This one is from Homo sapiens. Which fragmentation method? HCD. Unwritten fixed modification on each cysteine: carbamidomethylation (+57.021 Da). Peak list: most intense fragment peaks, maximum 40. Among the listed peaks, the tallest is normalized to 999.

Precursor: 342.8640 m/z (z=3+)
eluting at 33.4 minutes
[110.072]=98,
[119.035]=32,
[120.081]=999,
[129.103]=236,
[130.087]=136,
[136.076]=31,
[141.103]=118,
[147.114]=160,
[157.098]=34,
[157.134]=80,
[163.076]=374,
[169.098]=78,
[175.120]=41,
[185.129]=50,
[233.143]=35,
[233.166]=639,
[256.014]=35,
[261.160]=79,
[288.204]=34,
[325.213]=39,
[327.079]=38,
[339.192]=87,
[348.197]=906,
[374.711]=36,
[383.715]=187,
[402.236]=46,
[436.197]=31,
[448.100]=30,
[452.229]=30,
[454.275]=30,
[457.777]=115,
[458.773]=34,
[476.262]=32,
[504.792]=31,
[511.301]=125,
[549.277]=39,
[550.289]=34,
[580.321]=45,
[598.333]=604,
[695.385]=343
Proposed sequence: FIAPSGHGLK
Probability correct: 99%
Modifications: none
Molecular formula: C48H75N13O12
Mass error: +4.2 ppm
Intensity explained: 83%
Cleavages seen: 6 of 9
Source protein: Septin-7 (SEPTIN7, Q16181)
Species: Homo sapiens
Observed mass: 1025.570 Da
Ions assigned:
mz,ion
120.081,imm F
348.197,y(7)++
233.166,a(2)
598.333,y(6)
695.385,y(7)
129.103,y(1)-H2O
383.715,y(8)++
147.114,y(1)
130.087,y(1)-NH3
511.301,y(5)
141.103,internal-AP-CO
110.072,imm H
339.192,y(7)-H2O++
157.134,internal-IA-CO
261.160,b(2)
169.098,internal-AP
185.129,internal-IA
580.321,y(6)-H2O
549.277,internal-PSGHGL
374.711,y(8)-H2O++
436.197,internal-PSGHG
454.275,y(4)